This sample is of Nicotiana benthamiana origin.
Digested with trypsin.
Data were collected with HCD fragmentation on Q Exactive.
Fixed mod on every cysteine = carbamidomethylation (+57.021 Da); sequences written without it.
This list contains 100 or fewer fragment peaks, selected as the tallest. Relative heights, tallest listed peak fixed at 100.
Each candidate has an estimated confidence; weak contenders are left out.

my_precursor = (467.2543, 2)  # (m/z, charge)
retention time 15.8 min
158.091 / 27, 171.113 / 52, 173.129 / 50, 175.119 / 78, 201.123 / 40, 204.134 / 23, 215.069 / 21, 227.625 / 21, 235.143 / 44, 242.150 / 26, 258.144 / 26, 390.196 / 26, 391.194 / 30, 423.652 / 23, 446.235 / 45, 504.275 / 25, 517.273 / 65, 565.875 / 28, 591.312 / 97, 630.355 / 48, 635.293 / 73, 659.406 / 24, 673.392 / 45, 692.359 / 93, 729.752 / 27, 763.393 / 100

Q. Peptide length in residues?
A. 9 residues long.

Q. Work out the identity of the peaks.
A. 158.091 is y1-NH3, 171.113 is b2, 173.129 is internal SI-CO, 175.119 is y1, 201.123 is internal SI, 242.150 is b3, 391.194 is y3, 504.275 is y4, 591.312 is y5, 692.359 is y6, 763.393 is y7

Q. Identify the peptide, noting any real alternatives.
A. GLATSISER
Probability correct: 0.99

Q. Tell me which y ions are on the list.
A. y1, y3, y4, y5, y6 and y7.

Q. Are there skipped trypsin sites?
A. The peptide contains none.

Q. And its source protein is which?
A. GDT1 family protein (LOC104241969, A0A1U7Y7L8, Nicotiana sylvestris), residues 198 to 206; the same sequence is also encoded elsewhere (other genes: 1).

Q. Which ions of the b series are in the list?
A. b2 and b3.